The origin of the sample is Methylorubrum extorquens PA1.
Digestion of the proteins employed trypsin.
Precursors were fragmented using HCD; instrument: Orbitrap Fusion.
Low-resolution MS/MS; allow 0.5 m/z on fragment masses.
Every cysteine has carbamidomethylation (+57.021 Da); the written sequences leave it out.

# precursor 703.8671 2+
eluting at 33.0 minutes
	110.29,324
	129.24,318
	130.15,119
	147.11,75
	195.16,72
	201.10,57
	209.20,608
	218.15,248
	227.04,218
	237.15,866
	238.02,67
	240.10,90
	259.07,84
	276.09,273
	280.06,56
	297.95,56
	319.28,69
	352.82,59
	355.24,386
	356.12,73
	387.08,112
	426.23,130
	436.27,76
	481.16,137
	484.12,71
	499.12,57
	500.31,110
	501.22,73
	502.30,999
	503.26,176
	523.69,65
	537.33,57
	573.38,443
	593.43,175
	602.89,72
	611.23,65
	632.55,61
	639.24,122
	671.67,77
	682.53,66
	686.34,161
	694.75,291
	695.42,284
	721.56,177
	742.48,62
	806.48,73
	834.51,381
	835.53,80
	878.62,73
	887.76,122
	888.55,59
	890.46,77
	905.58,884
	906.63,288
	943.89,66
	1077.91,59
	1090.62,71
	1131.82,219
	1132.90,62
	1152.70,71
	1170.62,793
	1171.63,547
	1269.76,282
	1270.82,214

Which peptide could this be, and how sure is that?
HVGGLEQIAPEKE
Confidence in the match: 99%

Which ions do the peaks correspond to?
502.30,y4
905.58,b9
237.15,b2
1170.62,y11
209.20,a2
1171.63,y11 M+1
573.38,y5
834.51,b8
694.75,p-H2O++
906.63,b9 M+1
1269.76,y12
276.09,y2 or b3-H2O
1270.82,y12 M+1
721.56,b7
503.26,y4 M+1
593.43,b6
686.34,y6
835.53,b8 M+1
436.27,a5
806.48,a8
1152.70,y11-H2O

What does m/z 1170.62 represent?
Peak at m/z 1170.62, assigned y11: the last 11 residues (GGLEQIAPEKE), charge 1+.

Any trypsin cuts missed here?
1, located after K12.

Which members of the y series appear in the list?
y4, y5, y6, y11 and y12.